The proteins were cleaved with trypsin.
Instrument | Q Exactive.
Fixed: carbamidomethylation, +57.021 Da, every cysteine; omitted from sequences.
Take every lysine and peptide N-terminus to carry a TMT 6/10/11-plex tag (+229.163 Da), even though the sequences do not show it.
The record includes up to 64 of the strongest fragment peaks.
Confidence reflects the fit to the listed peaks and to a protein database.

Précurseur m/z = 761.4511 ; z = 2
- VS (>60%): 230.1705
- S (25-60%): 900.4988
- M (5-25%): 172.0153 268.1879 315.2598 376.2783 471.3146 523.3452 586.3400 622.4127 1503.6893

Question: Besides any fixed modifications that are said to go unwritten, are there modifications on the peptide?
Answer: No, none.

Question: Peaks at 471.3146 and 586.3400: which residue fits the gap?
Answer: The two peaks differ by 115.0254; this matches aspartate (D), residue mass 115.0269.

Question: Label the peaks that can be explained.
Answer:
- 230.1705: intact tag
- 315.2598: a1
- 376.2783: y1
- 471.3146: b2
- 523.3452: y2
- 586.3400: b3
- 622.4127: y3
- 900.4988: b6

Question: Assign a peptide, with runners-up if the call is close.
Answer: {"LQDNSLVFK": "99%"}

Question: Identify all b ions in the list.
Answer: b2, b3 and b6.